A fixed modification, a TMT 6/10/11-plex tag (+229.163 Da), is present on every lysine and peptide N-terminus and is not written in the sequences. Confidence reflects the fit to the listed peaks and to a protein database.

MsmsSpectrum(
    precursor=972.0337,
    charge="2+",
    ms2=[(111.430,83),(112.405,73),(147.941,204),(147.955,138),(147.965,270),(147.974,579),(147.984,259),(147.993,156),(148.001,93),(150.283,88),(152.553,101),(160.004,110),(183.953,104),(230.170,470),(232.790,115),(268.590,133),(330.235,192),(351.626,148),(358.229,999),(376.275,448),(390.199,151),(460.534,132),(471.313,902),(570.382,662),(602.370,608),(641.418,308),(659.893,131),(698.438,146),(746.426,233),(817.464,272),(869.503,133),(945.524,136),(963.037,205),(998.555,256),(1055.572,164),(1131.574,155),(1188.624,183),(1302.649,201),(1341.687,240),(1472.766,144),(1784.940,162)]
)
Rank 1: QLVAGGGGEGAAGSPEK - 99%
Formula: C77[13C]8H141N21[15N]2O28
Monoisotopic mass: 1942.0525 Da
Precursor mass error: +0.2 ppm
Backbone bonds with an ion: 14 of 16
Protein match: Treacle ribosome biosis factor 1 (TCOF1, A0A8C0M5L2)
Taxon: Canis lupus
Order not shown by the fragments: G13-S14, P15-E16
Fragment matches:
intact tag: 230.17
a1: 330.24
b1: 358.23
y1: 376.28
b2: 471.31
b3: 570.38
y3: 602.37
b4: 641.42
b5: 698.44
y5: 746.43
y6: 817.46
b8: 869.50
y8: 945.52
p-H2O(2+): 963.04
b9: 998.56
b10: 1055.57
y10: 1131.57
y11: 1188.62
y13: 1302.65
b14: 1341.69
y15: 1472.77

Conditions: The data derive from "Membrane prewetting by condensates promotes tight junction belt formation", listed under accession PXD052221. The sample was taken from Canis lupus familiaris. The peptides come from proteins digested with trypsin. These spectra were measured on Orbitrap Fusion Lumos.